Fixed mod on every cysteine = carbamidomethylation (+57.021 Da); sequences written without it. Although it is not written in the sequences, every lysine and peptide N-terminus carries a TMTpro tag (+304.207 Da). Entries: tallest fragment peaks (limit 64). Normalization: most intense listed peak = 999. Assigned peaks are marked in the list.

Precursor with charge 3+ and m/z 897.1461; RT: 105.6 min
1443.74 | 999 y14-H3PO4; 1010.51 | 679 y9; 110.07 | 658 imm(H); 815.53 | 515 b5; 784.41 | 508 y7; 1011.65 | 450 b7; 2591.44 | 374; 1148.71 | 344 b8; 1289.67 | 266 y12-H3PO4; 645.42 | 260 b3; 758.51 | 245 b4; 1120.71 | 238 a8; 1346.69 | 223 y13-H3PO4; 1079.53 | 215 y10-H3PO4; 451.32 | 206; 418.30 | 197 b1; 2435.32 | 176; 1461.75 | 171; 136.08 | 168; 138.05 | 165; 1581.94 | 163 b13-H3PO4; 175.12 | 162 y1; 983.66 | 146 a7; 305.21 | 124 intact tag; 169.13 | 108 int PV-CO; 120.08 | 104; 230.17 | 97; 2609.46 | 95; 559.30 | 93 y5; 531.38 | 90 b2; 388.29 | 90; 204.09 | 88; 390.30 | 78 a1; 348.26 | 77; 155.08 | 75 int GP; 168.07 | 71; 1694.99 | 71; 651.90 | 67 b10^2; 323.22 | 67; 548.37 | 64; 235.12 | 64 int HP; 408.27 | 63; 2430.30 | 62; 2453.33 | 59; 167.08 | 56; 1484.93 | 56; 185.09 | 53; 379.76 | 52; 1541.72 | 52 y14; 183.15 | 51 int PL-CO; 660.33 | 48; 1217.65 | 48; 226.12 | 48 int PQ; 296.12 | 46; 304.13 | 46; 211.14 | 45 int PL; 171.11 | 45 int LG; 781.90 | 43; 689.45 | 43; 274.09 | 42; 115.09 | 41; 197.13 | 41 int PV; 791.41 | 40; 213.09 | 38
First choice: IINLGPVHPGPLS(+79.97)PEPQPMGVR
Confidence: 99%
Mods: phosphorylation on S13 | Elemental formula: C112[13C]7H195N30[15N]2O34PS | Cleavages seen: 12 of 21 | Protein: Type 1 phosphatidylinositol 4,5-bisphosphate 4-phosphatase (Pip4p1, Q5PPM8) | Position in protein: 157-178 | Species: Rattus norvegicus

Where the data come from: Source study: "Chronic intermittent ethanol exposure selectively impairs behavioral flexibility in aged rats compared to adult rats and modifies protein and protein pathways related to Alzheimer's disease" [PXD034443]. Sample species: Rattus norvegicus. Sample conditions: material: hippocampus; time: aged (70 weeks old at start); extract: phosphopeptide enrichment; tmt mix: ethanol gavage and water gavage rats; fraction: 4. Peptides were generated by digestion with trypsin. Measurements were performed with Q Exactive HF as the instrument.